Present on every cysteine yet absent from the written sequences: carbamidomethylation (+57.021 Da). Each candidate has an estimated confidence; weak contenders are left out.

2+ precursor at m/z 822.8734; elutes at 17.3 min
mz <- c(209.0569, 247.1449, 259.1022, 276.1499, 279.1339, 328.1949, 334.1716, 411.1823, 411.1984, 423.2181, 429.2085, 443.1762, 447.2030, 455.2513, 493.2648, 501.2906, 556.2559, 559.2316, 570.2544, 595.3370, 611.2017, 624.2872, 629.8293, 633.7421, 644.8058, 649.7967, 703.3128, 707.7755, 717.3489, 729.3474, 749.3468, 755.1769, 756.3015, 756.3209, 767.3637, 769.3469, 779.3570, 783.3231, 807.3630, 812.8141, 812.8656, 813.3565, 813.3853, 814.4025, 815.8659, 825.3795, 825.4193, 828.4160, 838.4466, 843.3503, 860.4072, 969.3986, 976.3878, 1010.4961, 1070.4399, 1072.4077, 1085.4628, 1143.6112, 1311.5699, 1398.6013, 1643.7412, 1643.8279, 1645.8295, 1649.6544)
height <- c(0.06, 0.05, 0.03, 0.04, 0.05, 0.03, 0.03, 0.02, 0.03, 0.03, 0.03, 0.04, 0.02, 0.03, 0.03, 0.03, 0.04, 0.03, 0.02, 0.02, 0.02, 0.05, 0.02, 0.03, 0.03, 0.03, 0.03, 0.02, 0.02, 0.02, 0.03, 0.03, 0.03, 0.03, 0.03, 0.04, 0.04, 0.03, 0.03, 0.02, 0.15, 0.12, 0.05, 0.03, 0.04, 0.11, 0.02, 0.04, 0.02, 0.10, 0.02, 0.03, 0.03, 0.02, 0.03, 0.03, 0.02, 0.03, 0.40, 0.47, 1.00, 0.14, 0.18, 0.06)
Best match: FVSPEELSGEM[Oxidation]FEK (prob. 99%)
Modifications: oxidation on M11 | Chemical formula: C73H109N15O26S | Calculated mass: 1643.7389 Da | Precursor mass error: -4.0 ppm | Share of listed intensity explained: 30% | Source protein: Phosphoesterase (Amuc_2046, B2UP85) | Protein positions: 176-189 | Organism: Akkermansia muciniphila | Measured neutral mass: 1643.732 Da | Order taken from the database: P4-E5, E6-L7, G9-E10, E13-K14
Peaks accounted for: 1398.6013: y12, 1311.5699: y11, 843.3503: y7, 247.1449: b2, 443.1762: internal SPEE, 556.2559: internal PEELS, 276.1499: y2, 779.3570: y7-CH4SO, 334.1716: b3, 749.3468: y13++, 423.2181: y3, 756.3209: y6, 1085.4628: y9, 570.2544: y4

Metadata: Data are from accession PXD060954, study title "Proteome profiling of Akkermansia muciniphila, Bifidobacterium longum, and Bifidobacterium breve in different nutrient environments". The sample was obtained from Akkermansia muciniphila ATCC BAA-835. The sample: strain: ATCC BAA-835; treatment: monoculture; medium: BHI base medium; material: cell pellet; time: 24 h. Digestion enzyme: trypsin. The mass spectrometer used for acquisition was timsTOF Pro.